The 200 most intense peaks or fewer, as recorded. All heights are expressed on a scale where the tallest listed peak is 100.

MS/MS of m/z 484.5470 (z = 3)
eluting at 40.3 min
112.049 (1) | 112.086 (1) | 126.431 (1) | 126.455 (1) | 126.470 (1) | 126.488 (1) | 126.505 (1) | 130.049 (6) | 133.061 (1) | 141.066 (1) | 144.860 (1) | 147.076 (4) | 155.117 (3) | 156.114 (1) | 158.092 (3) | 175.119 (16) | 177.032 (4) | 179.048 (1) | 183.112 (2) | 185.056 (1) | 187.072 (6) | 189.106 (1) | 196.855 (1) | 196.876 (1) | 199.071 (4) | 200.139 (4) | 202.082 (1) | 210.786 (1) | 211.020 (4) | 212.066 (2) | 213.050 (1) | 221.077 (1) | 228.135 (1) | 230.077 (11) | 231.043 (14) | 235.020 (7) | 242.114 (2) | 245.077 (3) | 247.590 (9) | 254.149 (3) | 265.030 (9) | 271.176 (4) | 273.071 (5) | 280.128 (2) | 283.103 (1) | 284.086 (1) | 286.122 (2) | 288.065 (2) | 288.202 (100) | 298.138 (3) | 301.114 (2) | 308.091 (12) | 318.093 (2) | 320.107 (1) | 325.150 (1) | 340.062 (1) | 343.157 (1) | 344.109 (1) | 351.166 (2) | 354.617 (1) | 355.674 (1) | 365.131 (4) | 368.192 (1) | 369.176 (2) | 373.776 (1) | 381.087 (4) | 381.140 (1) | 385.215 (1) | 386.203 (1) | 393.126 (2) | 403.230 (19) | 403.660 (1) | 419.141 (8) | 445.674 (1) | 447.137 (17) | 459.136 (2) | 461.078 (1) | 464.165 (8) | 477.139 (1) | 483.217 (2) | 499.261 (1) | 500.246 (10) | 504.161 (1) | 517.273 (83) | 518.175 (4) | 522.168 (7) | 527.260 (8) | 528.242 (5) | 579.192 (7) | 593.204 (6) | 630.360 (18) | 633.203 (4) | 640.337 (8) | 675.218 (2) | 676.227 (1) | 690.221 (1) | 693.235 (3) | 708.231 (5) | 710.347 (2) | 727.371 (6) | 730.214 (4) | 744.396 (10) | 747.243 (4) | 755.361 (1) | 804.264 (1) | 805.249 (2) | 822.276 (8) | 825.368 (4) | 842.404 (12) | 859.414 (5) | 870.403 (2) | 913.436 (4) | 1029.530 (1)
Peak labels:
y1 175.119
y2 288.202
y3 403.230
y4 517.273
y5 630.360
y6 744.396
b2 522.168
b3 593.204
b4 708.231
b5 822.276
y1-NH3 158.092
y2-NH3 271.176
y3-H2O 385.215
y3-NH3 386.203
y4-H2O 499.261
y4-NH3 500.246
y6-NH3 727.371
y7-NH3 842.404
y8-NH3 913.436
b2-H2O 504.161
b4-H2O 690.221
b5-H2O 804.264
b5-NH3 805.249
a1 381.087
internal AD 187.072
internal NI-CO 200.139
internal DN-CO 202.082
internal NI 228.135
internal DN 230.077
internal ADN 301.114
Imm-R-NH3 112.086
What it could be:
  C[+305.0682]LADNINDLR (fairly confident, 85%)
Modified residues: glutathionylation on C1; Theoretical neutral mass: 1450.6181 Da; Bond coverage: 8 of 9; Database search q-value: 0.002; Taxon: Sordaria macrospora

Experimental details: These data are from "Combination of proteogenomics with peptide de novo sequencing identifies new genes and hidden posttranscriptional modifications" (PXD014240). The sample under study is from Sordaria macrospora. The sample: strain: R19027 (wild type); genotype: wild type; genome: PRJNA391581; material: mycelium; time: 7 days; medium: BMM liquid medium; method: trypsin digestion, pH 8. Proteins were subjected to digestion with trypsin.